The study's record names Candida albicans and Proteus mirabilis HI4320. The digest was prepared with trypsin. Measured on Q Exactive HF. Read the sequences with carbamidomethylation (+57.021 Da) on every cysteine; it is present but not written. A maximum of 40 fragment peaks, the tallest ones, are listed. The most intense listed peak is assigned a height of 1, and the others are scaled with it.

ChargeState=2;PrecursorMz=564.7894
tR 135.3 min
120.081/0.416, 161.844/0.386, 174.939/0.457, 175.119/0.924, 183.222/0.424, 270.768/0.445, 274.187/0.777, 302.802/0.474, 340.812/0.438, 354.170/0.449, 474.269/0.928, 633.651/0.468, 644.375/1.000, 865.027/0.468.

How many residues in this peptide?
The peptide is 10 residues long.

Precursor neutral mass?
Computed: 1127.564 Da. Method: (m/z − 1.00728) × 2.

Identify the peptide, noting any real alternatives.
[Gln->pyro-Glu]-QEIMGLAEVR, 99%

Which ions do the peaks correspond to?
- 175.119: y1
- 274.187: y2
- 354.170: b3
- 474.269: y4
- 644.375: y6

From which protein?
Translation initiation factor IF-2 (infB, B4F2B9, Proteus mirabilis), residues 818 to 827.

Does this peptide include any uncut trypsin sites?
There are none.

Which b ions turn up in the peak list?
b3.

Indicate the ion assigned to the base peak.
For m/z 644.375, the assignment is y6: the last 6 residues (GLAEVR), charge 1+.